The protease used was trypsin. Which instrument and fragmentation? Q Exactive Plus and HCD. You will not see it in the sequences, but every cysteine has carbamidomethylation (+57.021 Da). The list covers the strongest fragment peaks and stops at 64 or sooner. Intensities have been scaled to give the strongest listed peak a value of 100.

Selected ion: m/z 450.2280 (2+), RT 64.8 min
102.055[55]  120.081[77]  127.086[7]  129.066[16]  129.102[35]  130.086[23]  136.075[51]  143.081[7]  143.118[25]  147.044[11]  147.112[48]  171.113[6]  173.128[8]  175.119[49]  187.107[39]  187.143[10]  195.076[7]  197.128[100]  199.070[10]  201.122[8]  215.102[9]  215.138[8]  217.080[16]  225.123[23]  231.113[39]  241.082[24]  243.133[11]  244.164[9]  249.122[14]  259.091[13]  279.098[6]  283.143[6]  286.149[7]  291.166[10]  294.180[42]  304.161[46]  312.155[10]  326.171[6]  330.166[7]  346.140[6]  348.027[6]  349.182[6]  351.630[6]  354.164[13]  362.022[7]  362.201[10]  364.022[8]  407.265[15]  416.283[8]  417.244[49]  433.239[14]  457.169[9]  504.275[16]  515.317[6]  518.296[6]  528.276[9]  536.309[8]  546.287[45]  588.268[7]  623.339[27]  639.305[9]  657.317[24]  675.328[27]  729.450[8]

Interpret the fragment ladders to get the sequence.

The 2+ precursor ion, m/z 450.2280, has neutral mass 898.441 Da.

In the y series, reading runs from the C-terminus and begins at water plus a proton (19.018):
y1 175.119: +156.101 = R
y2 304.161: +129.042 = E
y3 417.244: +113.083 = L/I
y4 546.287: +129.043 = E
y5 675.328: +129.041 = E
Beyond the last y ion, up to the whole peptide (MH+): 224.12 = an unresolved gap

Beginning at a proton (1.007), read the b ions from the N-terminus:
b? 225.123: +224.116 = an unresolved gap
b? 354.164: +129.041 = E

These steps get as far as [224.116]EELER, leaving the gaps open. L = Leu or Ile.

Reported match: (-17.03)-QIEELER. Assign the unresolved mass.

- (-17.03)-QI: calculated 224.116, observed 224.116
Calculated mass 898.440 Da; observed 898.441 Da.

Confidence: firm
Assignments: 197.13 a(2), 102.06 imm(E), 175.12 y(1), 417.24 y(3), 304.16 y(2), 546.29 y(4), 675.33 y(5), 657.32 y(5)-H2O, 225.12 b(2), 354.16 b(3), 528.28 y(4)-H2O, 286.15 y(2)-H2O, 326.17 a(3)
Likely co-fragmented peptide: VTELEASLAAAGSK [z=3] - 147.11 y(1), 201.12 b(2), 291.17 y(3), 330.17 b(3), 362.20 y(4), 433.24 y(5), 504.28 y(6)